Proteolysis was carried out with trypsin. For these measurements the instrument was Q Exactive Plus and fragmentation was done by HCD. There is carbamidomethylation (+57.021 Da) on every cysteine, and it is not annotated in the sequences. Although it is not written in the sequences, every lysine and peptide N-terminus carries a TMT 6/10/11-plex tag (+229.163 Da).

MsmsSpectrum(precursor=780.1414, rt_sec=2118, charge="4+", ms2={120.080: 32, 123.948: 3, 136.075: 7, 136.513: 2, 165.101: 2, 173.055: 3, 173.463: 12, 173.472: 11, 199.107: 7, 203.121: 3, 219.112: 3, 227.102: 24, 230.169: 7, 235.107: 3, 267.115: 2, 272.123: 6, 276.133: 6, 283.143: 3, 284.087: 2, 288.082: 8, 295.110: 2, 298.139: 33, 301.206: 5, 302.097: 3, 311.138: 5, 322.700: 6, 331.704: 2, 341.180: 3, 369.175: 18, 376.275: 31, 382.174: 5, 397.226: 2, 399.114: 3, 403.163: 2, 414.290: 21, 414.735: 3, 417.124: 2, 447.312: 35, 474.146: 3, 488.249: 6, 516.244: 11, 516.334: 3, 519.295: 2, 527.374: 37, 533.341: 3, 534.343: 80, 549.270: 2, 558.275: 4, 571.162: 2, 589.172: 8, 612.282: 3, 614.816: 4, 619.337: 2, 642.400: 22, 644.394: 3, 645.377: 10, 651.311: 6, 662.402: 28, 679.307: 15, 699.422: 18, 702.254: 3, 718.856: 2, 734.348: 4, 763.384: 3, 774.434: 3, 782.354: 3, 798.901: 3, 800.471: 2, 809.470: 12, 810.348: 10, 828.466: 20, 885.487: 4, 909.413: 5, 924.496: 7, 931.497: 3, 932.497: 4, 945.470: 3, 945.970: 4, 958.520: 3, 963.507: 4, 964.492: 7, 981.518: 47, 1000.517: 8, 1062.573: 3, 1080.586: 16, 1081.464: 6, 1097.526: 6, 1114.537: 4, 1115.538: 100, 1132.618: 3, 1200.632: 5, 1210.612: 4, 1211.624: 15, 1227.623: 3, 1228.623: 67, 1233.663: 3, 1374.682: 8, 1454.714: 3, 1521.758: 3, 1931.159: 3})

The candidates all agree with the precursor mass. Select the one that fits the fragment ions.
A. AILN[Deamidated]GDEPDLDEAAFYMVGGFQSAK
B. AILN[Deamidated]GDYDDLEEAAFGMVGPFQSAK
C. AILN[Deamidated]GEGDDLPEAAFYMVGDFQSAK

C, peptide AILN[Deamidated]GEGDDLPEAAFYMVGDFQSAK. b and y ions that find a matching peak: 11 for A, 11 for B and 24 for C.

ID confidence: 99%
Annotation: y1 +K 376.275; y2 +A 447.312; y3 +S 534.343; y4 +Q 662.402; y4^2+ 331.704; y5 +F 809.470; y6 +D 924.496; y7 +G 981.518; y8 +V 1080.586; y9 +M 1211.624; y10 +Y 1374.682; y11 +F 1521.758; y15^2+ 945.470; b1 +A 301.206; b2 +I 414.290; b3 +L 527.374; b4 +N[Deamidated] 642.400; b5 +G 699.422; b6 +E 828.466; b7 +G 885.487; b8 +D 1000.517; b9 +D 1115.538; b10 +L 1228.623; b12 +PE 1454.714; y3-H2O 516.334; y4-H2O 644.394; y4-NH3 645.377; y4-H2O^2+ 322.700; y7-H2O 963.507; y7-NH3 964.492; y8-H2O 1062.573; b9-H2O 1097.526; b10-H2O 1210.612; a6 800.471; a10 1200.632; N[Deamidated]G internal 173.055; PE-CO internal 199.107; AF internal 219.112; PE internal 227.102; YM-CO internal 267.115; EAA internal 272.123; FQ internal 276.133; FY-CO internal 283.143; N[Deamidated]GE-H2O internal 284.087; GDD internal 288.082; YM internal 295.110; PEA internal 298.139; N[Deamidated]GE internal 302.097; FY internal 311.138; PEAA internal 369.175; AFY internal 382.174; MVGD internal 403.163; EGDD internal 417.124; PEAAF internal 516.244; PEAAFY internal 679.307; imm(F) 120.080; imm(Y) 136.075; whole tag 230.169; y15^2+ 13C 945.970